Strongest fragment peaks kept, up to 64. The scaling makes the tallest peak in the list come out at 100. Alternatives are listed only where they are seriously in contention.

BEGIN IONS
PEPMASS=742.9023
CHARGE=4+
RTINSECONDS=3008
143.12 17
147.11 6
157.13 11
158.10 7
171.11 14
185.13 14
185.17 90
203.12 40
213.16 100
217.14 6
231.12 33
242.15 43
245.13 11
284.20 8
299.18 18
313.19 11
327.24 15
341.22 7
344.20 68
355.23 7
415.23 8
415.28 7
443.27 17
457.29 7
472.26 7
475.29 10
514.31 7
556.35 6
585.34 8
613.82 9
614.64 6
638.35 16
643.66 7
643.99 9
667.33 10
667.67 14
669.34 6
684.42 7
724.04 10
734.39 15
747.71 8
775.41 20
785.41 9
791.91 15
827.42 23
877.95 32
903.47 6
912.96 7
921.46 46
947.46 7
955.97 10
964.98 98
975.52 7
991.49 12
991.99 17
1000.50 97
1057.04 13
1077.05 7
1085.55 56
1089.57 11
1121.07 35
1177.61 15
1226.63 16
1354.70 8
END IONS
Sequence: RVLM[Oxidation]VLAGLASSTADIQHNTVHYGSALK (prob. 0.90)
PTMs: oxidation on M4 | Matched intensity: 79% | Bond coverage: 19 of 27 | Taxon: Homo sapiens
Annotation:
147.11	y1
475.29	y5
638.35	y6
775.41	y7
975.52	y9
1089.57	y10
1226.63	y11
613.82	y11^2
1354.70	y12
734.39	y13^2
791.91	y14^2
827.42	y15^2
877.95	y16^2
921.46	y17^2
614.64	y17^3
964.98	y18^2
643.66	y18^3
1000.50	y19^2
667.33	y19^3
1057.04	y20^2
1085.55	y21^2
724.04	y21^3
1121.07	y22^2
747.71	y22^3
1177.61	y23^2
785.41	y23^3
669.34	y12-17^2
912.96	y17-17^2
955.97	y18-18^2
991.49	y19-18^2
991.99	y19-17^2
1077.05	y21-17^2
299.18	b5-18^2
143.12	int GL-28
157.13	int LA-28
171.11	int GL
185.13	int LA
185.17	int VL-28
213.16	int VL
242.15	int IQ
284.20	int VLA
313.19	int AGLA
341.22	int VLAG
355.23	int LAGL
643.99	y18^3+i
667.67	y19^3+i

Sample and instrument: The sample comes from Homo sapiens. Enzymatic digestion was performed using trypsin. Which fragmentation method? HCD.